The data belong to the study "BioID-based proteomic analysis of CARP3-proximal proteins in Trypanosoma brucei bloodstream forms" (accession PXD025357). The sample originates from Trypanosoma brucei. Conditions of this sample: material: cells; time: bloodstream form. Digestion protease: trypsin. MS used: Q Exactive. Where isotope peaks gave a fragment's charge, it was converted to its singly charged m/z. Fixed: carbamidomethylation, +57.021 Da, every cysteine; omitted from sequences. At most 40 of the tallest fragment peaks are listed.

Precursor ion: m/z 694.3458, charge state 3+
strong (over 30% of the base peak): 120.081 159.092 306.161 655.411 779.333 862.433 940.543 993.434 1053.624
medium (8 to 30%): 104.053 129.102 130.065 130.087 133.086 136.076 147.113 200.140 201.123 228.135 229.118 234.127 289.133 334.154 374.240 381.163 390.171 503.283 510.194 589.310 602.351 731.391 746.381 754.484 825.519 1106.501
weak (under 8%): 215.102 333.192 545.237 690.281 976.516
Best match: HQDEPTAVDLLMEVENIK (almost certain)
Mods: none
Intensity explained: 50%
Protein match: 26S proteasome regulatory non-ATPase subunit (Tb03.5L5.730, Q580S3)
Precursor neutral mass: 2080.016 Da
Order taken from the database: H1-E4, P5-A7, V8-D9, N16-I17
Ion assignments:
104.053: imm M
129.102: y(1)-H2O
130.087: y(1)-NH3
147.113: y(1)
200.140: internal-NI-CO
201.123: internal-DL-CO
215.102: internal-VD
228.135: internal-NI
229.118: internal-DL
374.240: y(3)
381.163: b(7)-H2O(2+)
390.171: b(7)(2+)
503.283: y(4)
510.194: b(4)
602.351: y(5)
690.281: b(6)-H2O
731.391: y(6)
779.333: b(7)
862.433: y(7)
993.434: b(9)
1106.501: b(10)